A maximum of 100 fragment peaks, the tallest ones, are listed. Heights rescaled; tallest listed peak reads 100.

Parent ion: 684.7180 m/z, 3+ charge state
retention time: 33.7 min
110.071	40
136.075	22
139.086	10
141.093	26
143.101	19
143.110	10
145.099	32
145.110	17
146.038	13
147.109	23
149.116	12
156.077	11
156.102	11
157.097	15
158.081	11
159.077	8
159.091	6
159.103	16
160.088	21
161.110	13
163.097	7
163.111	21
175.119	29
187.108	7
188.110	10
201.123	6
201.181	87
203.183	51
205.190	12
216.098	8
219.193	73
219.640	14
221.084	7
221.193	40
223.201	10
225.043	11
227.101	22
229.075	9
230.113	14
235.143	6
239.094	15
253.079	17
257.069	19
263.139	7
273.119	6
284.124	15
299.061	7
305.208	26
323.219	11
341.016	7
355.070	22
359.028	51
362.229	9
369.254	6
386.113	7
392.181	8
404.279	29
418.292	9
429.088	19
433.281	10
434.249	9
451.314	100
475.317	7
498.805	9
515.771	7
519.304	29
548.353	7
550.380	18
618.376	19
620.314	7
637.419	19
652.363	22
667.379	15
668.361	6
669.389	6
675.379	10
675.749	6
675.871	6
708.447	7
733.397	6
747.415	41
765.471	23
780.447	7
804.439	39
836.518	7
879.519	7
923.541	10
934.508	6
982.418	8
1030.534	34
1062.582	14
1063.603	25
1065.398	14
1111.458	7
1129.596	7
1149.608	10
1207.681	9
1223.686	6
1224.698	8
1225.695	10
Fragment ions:
- SAG internal, 216.098
- EGP internal, 284.124
- b1, 404.279
- y1, 451.314
- b2, 519.304
- y2, 550.380
- b3, 618.376
- y3, 637.419
- y4, 708.447
- b4, 747.415
- y5, 765.471
- b5, 804.439
- y6, 836.518
- y7, 923.541
- b7, 1030.534
- b8, 1129.596
Candidate: (+304.21)-VDVEGPEVSAGASVK(+304.21)
Probability: 0.99
PTMs: an iTRAQ 8-plex tag on the N-terminus and an iTRAQ 8-plex tag on K15
Calculated monoisotopic mass: 2051.1360 Da
Explained intensity: 24%
Cleavages seen: 13 of 14
Neutral mass: 2051.132 Da

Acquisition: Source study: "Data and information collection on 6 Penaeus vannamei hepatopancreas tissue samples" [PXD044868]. Sample from Penaeus vannamei. The sample: material: hepatopancreas; treatment: white spot syndrome virus infection; time: 12 h post infection. The digesting enzyme was trypsin. Data acquired on Q Exactive HF.